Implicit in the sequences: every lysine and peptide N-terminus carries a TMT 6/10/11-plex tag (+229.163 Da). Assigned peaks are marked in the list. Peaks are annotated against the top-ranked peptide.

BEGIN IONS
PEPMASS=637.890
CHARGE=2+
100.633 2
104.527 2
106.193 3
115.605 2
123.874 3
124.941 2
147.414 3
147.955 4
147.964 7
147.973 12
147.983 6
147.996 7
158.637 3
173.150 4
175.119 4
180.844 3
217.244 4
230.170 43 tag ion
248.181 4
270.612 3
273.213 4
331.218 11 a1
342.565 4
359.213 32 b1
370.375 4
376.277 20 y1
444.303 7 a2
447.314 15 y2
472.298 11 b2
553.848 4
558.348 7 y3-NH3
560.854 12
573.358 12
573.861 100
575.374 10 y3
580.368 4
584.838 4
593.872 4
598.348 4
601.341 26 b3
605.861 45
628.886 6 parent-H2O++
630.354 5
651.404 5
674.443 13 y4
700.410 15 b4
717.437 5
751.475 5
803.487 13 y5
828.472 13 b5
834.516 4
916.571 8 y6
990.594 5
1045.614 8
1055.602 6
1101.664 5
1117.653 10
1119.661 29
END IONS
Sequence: EIEVQAK
P(correct): 0.99
Chemical formula: C51[13C]8H101N11[15N]2O17
Monoisotopic mass: 1273.7647 Da
Matched intensity: 41%
Bond coverage: 6 of 6
Protein match: pre-rRNA processing protein FTSJ3 (FTSJ3, A0A8C0RJM8)
Species: Canis lupus
Order not shown by the fragments: none

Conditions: Origin (species): Canis lupus familiaris. Conditions of this sample: strain: MDCK-II. The digesting enzyme was trypsin. Instrument = Orbitrap Fusion Lumos.